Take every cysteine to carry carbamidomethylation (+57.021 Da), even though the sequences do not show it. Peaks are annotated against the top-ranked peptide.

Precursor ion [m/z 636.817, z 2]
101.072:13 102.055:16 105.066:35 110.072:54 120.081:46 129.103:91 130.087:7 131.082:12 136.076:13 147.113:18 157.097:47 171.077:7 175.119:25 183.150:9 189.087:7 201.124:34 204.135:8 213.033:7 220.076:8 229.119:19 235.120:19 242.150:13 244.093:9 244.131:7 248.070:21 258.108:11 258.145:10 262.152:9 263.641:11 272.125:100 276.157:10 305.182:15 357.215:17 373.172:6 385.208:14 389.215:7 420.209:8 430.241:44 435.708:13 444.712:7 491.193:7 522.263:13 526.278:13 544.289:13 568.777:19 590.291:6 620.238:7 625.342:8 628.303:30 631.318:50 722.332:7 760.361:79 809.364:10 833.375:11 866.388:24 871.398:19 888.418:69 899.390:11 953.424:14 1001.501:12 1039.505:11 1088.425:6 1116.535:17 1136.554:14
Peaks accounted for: {"y_1+": 175.12, "y_2+": 262.15, "y_4+": 430.24, "y_5+": 544.29, "y_6+": 631.32, "y_7+": 760.36, "y_8+": 888.42, "y_8++": 444.71, "y_9+": 1001.50, "y_10+": 1116.54, "b_2+": 157.10, "b_3+": 272.13, "b_4+": 385.21, "y_5-H2O+": 526.28, "y_8-NH3+": 871.40, "y_8-H2O++": 435.71, "a_2+": 129.10, "a_3+": 244.13, "a_4+": 357.22, "precursor-NH3++": 628.30, "int DL-CO": 201.12, "int DL": 229.12, "int LQ": 242.15, "int QE": 258.11, "immonium Q": 101.07, "immonium E": 102.06}
Candidate: GVDLQESNPASR - firm
Monoisotopic mass: 1271.6106 Da; Cleavages seen: 9 of 11; From protein: Ras-related protein Rab-5C (Rab5c, P35278); Position in protein: 199-210

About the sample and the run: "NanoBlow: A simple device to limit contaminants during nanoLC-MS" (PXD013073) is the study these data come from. Organism(s): Mus musculus. Recorded for this sample: material: brain tryptic digest; dose: 100 ng peptide injected. The digestion used trypsin. Tandem mass spectra were obtained on Q Exactive by means of HCD fragmentation.